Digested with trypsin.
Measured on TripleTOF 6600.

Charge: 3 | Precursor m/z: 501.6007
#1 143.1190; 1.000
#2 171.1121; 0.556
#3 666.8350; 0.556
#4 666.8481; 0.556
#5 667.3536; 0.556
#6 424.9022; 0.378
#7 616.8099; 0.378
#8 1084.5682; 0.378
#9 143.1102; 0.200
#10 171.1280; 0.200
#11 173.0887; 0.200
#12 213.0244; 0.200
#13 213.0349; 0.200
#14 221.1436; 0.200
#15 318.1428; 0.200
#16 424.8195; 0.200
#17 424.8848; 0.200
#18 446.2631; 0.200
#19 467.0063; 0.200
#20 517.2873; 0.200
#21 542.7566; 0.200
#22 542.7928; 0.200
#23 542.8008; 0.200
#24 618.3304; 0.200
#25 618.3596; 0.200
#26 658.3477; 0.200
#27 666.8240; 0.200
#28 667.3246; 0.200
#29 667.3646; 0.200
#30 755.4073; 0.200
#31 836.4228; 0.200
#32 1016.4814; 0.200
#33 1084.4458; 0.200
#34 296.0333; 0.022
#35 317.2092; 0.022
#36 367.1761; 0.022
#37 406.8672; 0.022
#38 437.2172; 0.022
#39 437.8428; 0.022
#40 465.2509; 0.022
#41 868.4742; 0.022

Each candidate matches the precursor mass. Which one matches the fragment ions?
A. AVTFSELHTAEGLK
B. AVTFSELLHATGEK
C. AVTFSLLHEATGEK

Final answer: A, AVTFSELHTAEGLK. Matched b and y ions: 10 for A, 6 for B and 4 for C.

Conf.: 0.99
Interpreted peaks:
317.2092 → y3
446.2631 → y4
517.2873 → y5
618.3596 → y6
755.4073 → y7
868.4742 → y8
1084.5682 → y10
542.7928 → y10^2
666.8481 → y12^2
171.1121 → b2
658.3477 → y12-NH3^2
143.1190 → a2
667.3536 → y12^2+i